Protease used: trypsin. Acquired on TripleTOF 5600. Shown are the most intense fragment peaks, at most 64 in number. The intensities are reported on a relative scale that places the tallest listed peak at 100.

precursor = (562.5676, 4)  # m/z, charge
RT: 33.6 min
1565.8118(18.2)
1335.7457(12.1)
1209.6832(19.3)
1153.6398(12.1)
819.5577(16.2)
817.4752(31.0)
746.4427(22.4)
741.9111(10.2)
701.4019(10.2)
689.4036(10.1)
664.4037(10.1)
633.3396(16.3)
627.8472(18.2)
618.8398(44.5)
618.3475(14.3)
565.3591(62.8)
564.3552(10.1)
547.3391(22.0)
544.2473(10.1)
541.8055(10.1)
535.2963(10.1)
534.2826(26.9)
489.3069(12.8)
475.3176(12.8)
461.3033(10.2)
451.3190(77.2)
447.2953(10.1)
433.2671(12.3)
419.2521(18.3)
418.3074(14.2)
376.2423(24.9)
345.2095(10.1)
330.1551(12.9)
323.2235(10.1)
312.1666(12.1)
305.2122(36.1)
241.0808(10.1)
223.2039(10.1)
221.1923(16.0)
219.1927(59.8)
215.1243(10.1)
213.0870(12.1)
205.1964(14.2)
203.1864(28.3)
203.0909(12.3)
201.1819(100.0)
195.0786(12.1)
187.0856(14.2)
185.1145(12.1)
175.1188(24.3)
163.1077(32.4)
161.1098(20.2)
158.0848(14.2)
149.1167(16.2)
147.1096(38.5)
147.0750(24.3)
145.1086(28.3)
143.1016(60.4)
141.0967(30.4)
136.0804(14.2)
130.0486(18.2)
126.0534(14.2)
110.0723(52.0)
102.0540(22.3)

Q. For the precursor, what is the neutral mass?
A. 2246.241 Da, i.e. (m/z − 1.00728) × 4.

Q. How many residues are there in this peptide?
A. Its length is 15 residues.

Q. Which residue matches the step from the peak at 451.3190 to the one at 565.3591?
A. Gap of 114.0401 observed, consistent with residue mass 114.0429 for asparagine (N).

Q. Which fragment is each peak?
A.
y1 +K[+304.2054]: 451.3190
y2 +N: 565.3591
b1 +[+304.2054]-N: 419.2521
b2 +D: 534.2826
b3 +V: 633.3396
b4 +L: 746.4427
b5 +A: 817.4752
b7++ +HQ: 541.8055
b8 +A: 1153.6398
b9++ +T: 627.8472
b11++ +VE: 741.9111
b9-H2O++: 618.8398
b10-H2O: 1335.7457
b12-H2O: 1565.8118
imm E: 102.0540
imm H: 110.0723
intact tag: 305.2122

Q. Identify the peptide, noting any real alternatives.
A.
  [+304.2054]-NDVLAHQATVETVNK[+304.2054]	99%

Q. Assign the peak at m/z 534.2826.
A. m/z: 534.2826 | Ion: b2 | Description: the first 2 residues (ND), charge 1+

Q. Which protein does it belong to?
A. Microtubule-actin cross-linking factor 1, isoforms 6/7 (MACF1, O94854), residues 2398 to 2412.

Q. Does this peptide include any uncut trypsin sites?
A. No missed cleavages.

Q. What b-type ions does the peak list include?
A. b1, b2, b3, b4, b5, b7, b8, b9 and b11.